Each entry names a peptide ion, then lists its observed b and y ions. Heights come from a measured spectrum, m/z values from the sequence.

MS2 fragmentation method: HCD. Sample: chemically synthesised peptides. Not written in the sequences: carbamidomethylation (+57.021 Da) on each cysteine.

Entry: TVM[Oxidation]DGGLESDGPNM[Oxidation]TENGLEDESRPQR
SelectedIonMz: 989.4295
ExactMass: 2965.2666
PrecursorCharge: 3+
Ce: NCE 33
MZ: [175.119,201.123,348.159,386.707,400.230,765.861,944.926,973.437,1030.951,1074.467,1138.988,1195.530,1224.041,1252.551,1310.065]
y: [203,185,122,99,129,103,108,999,191,477,399,169,305,248,197]
label: ["y1","b2","b3","y6++","y3","y13++","y16++","y17++","y18++","y19++","y20++","y21++","y22++","y23++","y24++"]

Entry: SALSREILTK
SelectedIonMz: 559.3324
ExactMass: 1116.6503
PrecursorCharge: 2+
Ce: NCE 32
MZ: [147.113,159.076,248.160,258.150,272.160,322.672,361.245,379.214,474.329,480.298,486.280,515.294,644.336,757.420,846.504,870.504,971.552]
y: [988,415,999,310,443,288,151,65,58,15,398,508,248,692,45,828,275]
label: ["y1","b2","y2","b5++","b3","b6++","y3","b7++","y4","y8++","b9++","b5","b6","b7","y7","b8","b9"]

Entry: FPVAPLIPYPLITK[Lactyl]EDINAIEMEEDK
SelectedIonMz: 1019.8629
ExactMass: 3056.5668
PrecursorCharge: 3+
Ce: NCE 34
MZ: [147.113,245.128,262.140,344.197,391.182,415.234,520.225,625.371,651.265,738.455,780.308,893.392,964.429,998.571,1078.472,1191.556,1208.708,1306.583,1321.792,1435.626,1736.789]
y: [161,95,237,164,112,197,138,198,278,999,409,187,177,726,372,262,277,242,153,294,149]
label: ["y1","b2","y2","b3","y3","b4","y4","b6","y5","b7","y6","y7","y8","b9","y9","y10","b11","y11","b12","y12","y14"]